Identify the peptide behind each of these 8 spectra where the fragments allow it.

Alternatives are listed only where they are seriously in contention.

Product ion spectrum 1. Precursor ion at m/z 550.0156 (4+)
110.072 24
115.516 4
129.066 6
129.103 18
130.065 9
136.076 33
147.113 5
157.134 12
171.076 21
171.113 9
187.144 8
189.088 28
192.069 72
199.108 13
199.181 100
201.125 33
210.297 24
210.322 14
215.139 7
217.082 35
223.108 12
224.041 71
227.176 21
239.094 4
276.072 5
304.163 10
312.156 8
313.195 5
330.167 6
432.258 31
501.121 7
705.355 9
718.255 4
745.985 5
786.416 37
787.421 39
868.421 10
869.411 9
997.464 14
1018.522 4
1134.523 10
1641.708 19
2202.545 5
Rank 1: LLTDLSYEQHEYSADERK
Certainty: fairly confident, 90%
Other contenders: n/a
PTMs: none | Precursor error: -0.1 ppm | Intensity explained: 37% | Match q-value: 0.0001 | Species: Bacillus subtilis
Fragment matches:
110.072,imm H
129.103,y1-H2O
136.076,imm Y
147.113,y1
199.181,a2
227.176,b2
312.156,LTD-H2O internal
330.167,LTD internal
432.258,y3
705.355,y6
868.421,y7
997.464,y8
1134.523,y9
1641.708,y13

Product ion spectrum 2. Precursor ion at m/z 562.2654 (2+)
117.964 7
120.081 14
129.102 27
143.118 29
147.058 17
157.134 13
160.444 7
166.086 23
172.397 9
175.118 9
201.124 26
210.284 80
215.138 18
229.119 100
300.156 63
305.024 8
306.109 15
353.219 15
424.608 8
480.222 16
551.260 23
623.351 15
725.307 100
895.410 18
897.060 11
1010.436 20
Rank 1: LDAVC[+71.0371]ASMSR
Certainty: fairly confident, 90%
Other contenders: n/a
Species: Bacillus subtilis
Fragment matches:
175.118,y1
201.124,a2
229.119,b2
300.156,b3
306.109,SMS internal
480.222,y4
551.260,y5
725.307,y6
895.410,y8
1010.436,y9

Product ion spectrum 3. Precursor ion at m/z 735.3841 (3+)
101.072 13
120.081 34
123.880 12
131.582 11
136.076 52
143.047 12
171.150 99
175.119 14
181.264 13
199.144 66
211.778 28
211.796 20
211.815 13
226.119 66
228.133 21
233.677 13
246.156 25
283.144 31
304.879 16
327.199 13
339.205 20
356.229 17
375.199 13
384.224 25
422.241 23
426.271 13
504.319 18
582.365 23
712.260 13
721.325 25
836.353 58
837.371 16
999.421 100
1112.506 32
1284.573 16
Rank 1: VVAGVGVPQITAIYDC[+71.0371]ATEAR
Certainty: fairly confident, 90%
Other contenders: n/a
Species: Bacillus subtilis
Fragment matches:
101.072,imm Q
136.076,imm Y
171.150,a2
175.119,y1
199.144,b2
226.119,PQ internal
228.133,VAG internal
246.156,y2
327.199,b4
339.205,PQI internal
375.199,y3
426.271,b5
582.365,b7
721.325,y6
836.353,y7
999.421,y8
1112.506,y9

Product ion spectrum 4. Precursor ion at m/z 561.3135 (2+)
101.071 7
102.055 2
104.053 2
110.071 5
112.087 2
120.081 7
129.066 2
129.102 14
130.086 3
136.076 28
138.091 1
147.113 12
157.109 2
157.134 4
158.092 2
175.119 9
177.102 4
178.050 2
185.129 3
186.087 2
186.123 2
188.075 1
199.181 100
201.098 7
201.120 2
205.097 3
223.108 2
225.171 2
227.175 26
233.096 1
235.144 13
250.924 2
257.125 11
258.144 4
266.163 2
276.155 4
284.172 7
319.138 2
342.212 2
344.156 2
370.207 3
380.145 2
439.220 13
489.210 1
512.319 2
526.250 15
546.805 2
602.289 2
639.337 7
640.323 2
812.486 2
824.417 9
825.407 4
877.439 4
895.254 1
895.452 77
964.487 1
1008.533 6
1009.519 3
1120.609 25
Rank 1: IIAGQLSYEK
Certainty: confident, 99%
Other contenders: n/a
PTMs: none | Precursor error: -0.3 ppm | Intensity explained: 74% | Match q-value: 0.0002 | Species: Bacillus subtilis
Fragment matches:
101.071,imm Q
102.055,imm E
129.066,AG internal
129.102,y1-H2O
130.086,y1-NH3
136.076,imm Y
147.113,y1
157.134,IA-CO internal
158.092,GQ-CO internal
185.129,IA internal
186.087,GQ internal
199.181,a2
227.175,b2
257.125,AGQ internal
258.144,y2-H2O
276.155,y2
370.207,IAGQ internal
380.145,SYE internal
439.220,y3
526.250,y4
639.337,y5
824.417,y7
877.439,y8-H2O
895.452,y8
1008.533,y9

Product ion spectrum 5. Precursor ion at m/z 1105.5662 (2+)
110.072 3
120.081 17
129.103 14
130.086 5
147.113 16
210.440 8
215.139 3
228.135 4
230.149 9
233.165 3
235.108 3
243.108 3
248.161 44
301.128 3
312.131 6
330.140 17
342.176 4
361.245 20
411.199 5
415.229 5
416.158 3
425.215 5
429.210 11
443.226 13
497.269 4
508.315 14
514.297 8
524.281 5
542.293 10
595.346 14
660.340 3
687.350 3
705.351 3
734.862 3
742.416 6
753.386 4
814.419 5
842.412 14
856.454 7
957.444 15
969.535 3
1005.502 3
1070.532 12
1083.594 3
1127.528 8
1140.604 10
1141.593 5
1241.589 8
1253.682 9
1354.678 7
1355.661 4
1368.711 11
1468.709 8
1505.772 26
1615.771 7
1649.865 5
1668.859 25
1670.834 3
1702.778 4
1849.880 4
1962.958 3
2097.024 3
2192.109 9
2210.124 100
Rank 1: LSGGGAVYHDLGNLNFSFITK
Certainty: confident, 99%
Other contenders: n/a
PTMs: none | Precursor error: +0.5 ppm | Intensity explained: 86% | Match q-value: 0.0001 | Species: Bacillus subtilis
Fragment matches:
110.072,imm H
120.081,imm F
129.103,y1-H2O
130.086,y1-NH3
147.113,y1
215.139,IT internal
228.135,NL internal
230.149,a3
235.108,FS internal
243.108,GGGA internal
248.161,y2
301.128,YH internal
342.176,NLN internal
361.245,y3
415.229,a6
416.158,YHD internal
425.215,b6-H2O
443.226,b6
508.315,y4
514.297,a7
524.281,b7-H2O
542.293,b7
595.346,y5
687.350,b8-H2O
705.351,b8
734.862,b15^2
742.416,y6
753.386,y13^2
814.419,a9
842.412,b9
856.454,y7
957.444,b10
969.535,y8
1005.502,y19^2
1070.532,b11
1083.594,y9
1127.528,b12
1140.604,y10
1241.589,b13
1253.682,y11
1354.678,b14
1368.711,y12
1468.709,b15
1505.772,y13
1615.771,b16
1668.859,y14
1849.880,b18
1962.958,b19
2097.024,y20
2210.124,p

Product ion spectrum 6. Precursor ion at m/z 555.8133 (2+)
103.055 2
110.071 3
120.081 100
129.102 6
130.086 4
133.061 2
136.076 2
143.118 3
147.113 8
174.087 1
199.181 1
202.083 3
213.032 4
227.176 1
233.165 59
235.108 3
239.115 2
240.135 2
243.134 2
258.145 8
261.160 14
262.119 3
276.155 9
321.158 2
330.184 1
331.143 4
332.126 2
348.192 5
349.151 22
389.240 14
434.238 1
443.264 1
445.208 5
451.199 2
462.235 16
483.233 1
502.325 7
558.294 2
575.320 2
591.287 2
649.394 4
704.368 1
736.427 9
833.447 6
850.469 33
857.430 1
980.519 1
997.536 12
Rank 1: LFNSFLIEK
Certainty: confident, 99%
Other contenders: n/a
PTMs: none | Precursor error: -0.0 ppm | Intensity explained: 91% | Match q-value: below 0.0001 | Species: Bacillus subtilis
Fragment matches:
120.081,imm F
129.102,y1-H2O
130.086,y1-NH3
147.113,y1
174.087,NS-CO internal
199.181,LI-CO internal
202.083,NS internal
227.176,LI internal
233.165,a2
235.108,SF internal
243.134,IE internal
258.145,y2-H2O
261.160,b2
262.119,FN internal
276.155,y2
330.184,SFL-H2O internal
331.143,FNS-H2O internal
348.192,SFL internal
349.151,FNS internal
389.240,y3
434.238,a4
445.208,b4-NH3
462.235,b4
502.325,y4
649.394,y5
736.427,y6
833.447,y7-NH3
850.469,y7
980.519,y8-NH3
997.536,y8

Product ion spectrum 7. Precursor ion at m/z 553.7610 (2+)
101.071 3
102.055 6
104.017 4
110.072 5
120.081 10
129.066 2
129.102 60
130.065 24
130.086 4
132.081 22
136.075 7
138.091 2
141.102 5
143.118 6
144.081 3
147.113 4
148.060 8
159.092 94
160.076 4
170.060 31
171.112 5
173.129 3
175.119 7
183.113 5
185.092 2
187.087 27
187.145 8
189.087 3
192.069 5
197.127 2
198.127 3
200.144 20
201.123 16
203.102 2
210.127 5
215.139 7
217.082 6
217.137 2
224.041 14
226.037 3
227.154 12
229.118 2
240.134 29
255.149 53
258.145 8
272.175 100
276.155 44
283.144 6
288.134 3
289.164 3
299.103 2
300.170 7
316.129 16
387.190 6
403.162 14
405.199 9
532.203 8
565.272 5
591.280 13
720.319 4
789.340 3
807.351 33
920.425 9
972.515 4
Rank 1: WISEWEKE
Certainty: confident, 99%
Other contenders: n/a
PTMs: none | Precursor error: -0.5 ppm | Intensity explained: 48% | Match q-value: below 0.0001 | Species: Bacillus subtilis
Fragment matches:
102.055,imm E
148.060,y1
159.092,imm W
173.129,IS-CO internal
183.113,IS-H2O internal
189.087,SE-CO internal
201.123,IS internal
217.082,SE internal
258.145,y2-H2O
272.175,a2
276.155,y2
288.134,EW-CO internal
300.170,b2
316.129,EW internal
387.190,y3-H2O
403.162,SEW internal
405.199,y3
532.203,SEWE internal
591.280,y4
720.319,y5
789.340,y6-H2O
807.351,y6

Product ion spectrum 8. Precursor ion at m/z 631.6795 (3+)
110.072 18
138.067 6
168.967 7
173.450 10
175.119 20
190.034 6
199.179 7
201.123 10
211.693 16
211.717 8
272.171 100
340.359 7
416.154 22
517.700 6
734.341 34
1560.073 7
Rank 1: LSEAPSHGKPIILYDPR
Certainty: tentative, 60%
Other contenders: n/a
Fragment matches:
110.072,imm H
175.119,y1
201.123,b2
272.171,y2

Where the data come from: Sample origin: Bacillus subtilis subsp. subtilis str. 168. Digestion enzyme: trypsin. Source instrument: Q Exactive.